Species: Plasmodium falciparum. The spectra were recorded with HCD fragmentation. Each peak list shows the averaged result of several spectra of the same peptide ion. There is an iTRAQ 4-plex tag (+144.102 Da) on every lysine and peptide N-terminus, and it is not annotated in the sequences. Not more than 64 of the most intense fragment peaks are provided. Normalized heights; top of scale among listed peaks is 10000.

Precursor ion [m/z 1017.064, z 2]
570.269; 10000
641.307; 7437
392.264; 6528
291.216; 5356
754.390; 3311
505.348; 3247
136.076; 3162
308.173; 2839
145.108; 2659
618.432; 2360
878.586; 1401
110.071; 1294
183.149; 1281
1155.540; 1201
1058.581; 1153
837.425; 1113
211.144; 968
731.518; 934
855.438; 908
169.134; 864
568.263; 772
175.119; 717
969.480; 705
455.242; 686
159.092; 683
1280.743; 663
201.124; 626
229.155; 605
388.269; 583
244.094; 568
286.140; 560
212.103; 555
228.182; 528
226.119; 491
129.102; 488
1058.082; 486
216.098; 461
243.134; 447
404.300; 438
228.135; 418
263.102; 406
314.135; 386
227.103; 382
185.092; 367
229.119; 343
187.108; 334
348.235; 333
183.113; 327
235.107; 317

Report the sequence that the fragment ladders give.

With m/z 1017.064 and charge 2+, the precursor has a neutral mass of 2032.113 Da.

Here is the y series, read from the C-terminus and starting from water plus a proton (19.018):
y1 291.216: +272.198 = K(+144.10)
y2 392.264: +101.048 = T
y3 505.348: +113.084 = L/I
y4 618.432: +113.084 = L/I
y5 731.518: +113.086 = L/I
y6 878.586: +147.068 = F
From the end of the y ladder to the whole peptide (MH+): 1154.53 = a gap (residues unknown)

From the N-terminus, the b series, with one proton (1.007) as its origin:
b1 308.173: +307.166 = Y with the terminal +144.10
b2 455.242: +147.069 = F
b3 570.269: +115.027 = D
b4 641.307: +71.038 = A
b5 754.390: +113.083 = L/I
b6 855.438: +101.048 = T
b7 969.480: +114.042 = N
b? 1155.540: +186.060 = a gap consistent with W, or A + D, or E + G

These singly charged ions give only part of the sequence: YFDALTN<gap 186.060>FLLLTK. Each L may be isoleucine.

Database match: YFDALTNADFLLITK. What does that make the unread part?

186.060 = AD (calculated 186.064)
The peptide's calculated mass is 2032.112 Da.

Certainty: near certain, 99%
Assignments: y1 (291.216); y2 (392.264); y3 (505.348); y4 (618.432); y5 (731.518); y6 (878.586); b1 (308.173); b2 (455.242); b3 (570.269); b4 (641.307); b5 (754.390); b6 (855.438); b7 (969.480); b9 (1155.540); b6-H2O (837.425); internal TN (216.098); internal FD-CO (235.107); internal FD (263.102); Y immonium (136.076); cleaved tag (145.108)